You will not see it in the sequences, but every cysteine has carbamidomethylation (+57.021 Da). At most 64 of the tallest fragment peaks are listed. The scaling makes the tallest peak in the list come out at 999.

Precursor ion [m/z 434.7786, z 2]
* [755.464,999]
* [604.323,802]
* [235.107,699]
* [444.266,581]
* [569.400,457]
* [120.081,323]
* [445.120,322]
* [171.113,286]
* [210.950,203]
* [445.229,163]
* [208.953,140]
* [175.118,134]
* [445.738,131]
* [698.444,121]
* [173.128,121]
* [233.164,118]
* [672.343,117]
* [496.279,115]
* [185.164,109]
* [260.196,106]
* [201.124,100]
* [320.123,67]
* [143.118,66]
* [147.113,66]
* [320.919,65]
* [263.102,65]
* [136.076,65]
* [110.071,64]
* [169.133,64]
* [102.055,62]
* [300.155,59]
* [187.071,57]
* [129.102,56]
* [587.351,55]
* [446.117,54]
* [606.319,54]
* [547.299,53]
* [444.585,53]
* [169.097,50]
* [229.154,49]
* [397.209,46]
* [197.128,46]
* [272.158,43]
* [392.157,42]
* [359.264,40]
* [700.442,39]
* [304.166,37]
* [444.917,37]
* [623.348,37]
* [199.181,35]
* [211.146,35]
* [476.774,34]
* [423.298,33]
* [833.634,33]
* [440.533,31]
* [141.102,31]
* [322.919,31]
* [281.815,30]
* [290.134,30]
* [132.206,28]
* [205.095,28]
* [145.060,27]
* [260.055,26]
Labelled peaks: 147.113 (y1+); 260.196 (y2+); 359.264 (y3+); 569.400 (y5+); 698.444 (y6+); 755.464 (y7+); 171.113 (b2+); 300.155 (b3+); 397.209 (b4+); 129.102 (y1-H2O+); 143.118 (a2+); 272.158 (a3+); 423.298 (PLVL internal); 102.055 (imm. E)
Possible peptides:
  IGEPLVLK	99%
Modified residues: none
Matched intensity: 30%
Cleavages seen: 7 of 7
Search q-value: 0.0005
Protein: Advanced glycosylation end product-specific receptor (AGER, Q15109)
Location: 30-37
Residues the ladder does not order: none

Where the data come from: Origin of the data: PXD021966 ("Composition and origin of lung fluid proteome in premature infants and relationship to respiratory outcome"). This one is from Homo sapiens. Digestion was done with trypsin. Acquisition details: instrument Q Exactive, fragmentation HCD.